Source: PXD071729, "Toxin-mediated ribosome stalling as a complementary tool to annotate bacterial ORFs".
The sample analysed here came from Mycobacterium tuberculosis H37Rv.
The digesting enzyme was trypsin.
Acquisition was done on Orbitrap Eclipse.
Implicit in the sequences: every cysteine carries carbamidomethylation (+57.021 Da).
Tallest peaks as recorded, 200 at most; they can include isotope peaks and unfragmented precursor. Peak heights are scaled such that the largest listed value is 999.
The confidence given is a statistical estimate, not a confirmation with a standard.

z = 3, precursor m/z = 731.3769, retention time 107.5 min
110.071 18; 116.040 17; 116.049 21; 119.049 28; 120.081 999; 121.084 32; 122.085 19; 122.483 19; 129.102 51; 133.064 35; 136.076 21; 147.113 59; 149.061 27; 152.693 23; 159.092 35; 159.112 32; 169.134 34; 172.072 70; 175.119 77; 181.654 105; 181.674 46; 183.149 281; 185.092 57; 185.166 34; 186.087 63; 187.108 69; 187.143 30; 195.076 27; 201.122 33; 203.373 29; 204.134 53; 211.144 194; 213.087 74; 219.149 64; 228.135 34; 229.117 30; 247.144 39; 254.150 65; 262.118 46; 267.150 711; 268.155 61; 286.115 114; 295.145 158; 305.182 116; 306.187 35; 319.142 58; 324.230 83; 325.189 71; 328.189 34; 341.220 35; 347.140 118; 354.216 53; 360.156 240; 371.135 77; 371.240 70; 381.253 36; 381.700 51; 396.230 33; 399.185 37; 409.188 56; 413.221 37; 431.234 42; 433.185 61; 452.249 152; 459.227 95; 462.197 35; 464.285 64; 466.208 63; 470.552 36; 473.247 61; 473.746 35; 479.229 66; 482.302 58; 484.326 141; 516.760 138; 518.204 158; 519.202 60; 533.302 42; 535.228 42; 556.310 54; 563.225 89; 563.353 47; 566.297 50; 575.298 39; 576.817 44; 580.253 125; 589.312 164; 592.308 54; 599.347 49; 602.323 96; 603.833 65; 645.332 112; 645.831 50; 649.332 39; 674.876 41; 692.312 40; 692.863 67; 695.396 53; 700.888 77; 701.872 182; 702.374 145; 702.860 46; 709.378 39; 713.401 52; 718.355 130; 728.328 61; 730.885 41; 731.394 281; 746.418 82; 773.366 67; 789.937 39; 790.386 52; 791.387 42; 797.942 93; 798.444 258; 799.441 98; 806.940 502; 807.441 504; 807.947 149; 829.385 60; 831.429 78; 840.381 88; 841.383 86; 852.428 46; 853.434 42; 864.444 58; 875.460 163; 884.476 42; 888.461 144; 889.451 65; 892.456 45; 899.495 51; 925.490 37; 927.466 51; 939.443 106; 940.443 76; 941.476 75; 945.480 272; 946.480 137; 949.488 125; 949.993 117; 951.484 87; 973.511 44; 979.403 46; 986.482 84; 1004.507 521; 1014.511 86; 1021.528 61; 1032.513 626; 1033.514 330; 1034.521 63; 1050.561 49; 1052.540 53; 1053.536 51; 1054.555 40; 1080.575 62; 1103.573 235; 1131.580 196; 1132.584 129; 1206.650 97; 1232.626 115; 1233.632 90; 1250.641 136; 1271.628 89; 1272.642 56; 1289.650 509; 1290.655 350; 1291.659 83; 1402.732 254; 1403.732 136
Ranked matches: {"FFNGNPILGTVSGGLEHFTGK": 0.99}
Elemental formula: C101H150N26O29
Error: +1.2 ppm
Cleavages seen: 18 of 20
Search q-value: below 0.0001
Source protein: Conserved protein (Rv3311, O53362)
Neutral mass: 2191.109 Da
Peak labels: 147.113: y1; 204.134: y2; 305.182: y3; 452.249: y4; 589.312: y5; 718.355: y6; 831.429: y7; 888.461: y8; 945.480: y9; 473.247: y9^2+; 1032.513: y10; 516.760: y10^2+; 1131.580: y11; 566.297: y11^2+; 1232.626: y12; 1289.650: y13; 645.332: y13^2+; 1402.732: y14; 701.872: y14^2+; 806.940: y16^2+; 949.488: y19^2+; 295.145: b2; 409.188: b3; 466.208: b4; 580.253: b5; 790.386: b7; 129.102: y1-H2O; 187.108: y2-NH3; 927.466: y9-H2O; 1014.511: y10-H2O; 1271.628: y13-H2O; 692.863: y14-H2O^2+; 797.942: y16-H2O^2+; 563.225: b5-NH3; 773.366: b7-NH3; 986.482: b19-NH3^2+; 267.150: a2; 172.072: internal-NG; 183.149: internal-PI-CO; 201.122: internal-TV; 211.144: internal-PI; 228.135: internal-GGL; 262.118: internal-FN; 286.115: internal-NGN; 319.142: internal-FNG; 324.230: internal-PIL; 325.189: internal-NPI; 381.253: internal-PILG; 433.185: internal-FNGN; 110.071: imm. H; 120.081: imm. F; 121.084: imm. F 13C; 268.155: a2 13C; 306.187: y3 13C; 473.746: y9^2+ 13C; 645.831: y13^2+ 13C; 702.374: y14^2+ 13C; 791.387: b7 13C; 807.441: y16^2+ 13C; 807.947: y16^2+ 13C2; 946.480: y9 13C; 949.993: y19^2+ 13C; 1033.514: y10 13C; 1034.521: y10 13C2; 1132.584: y11 13C; 1233.632: y12 13C; 1272.642: y13-H2O 13C; 1290.655: y13 13C; 1291.659: y13 13C2; 1403.732: y14 13C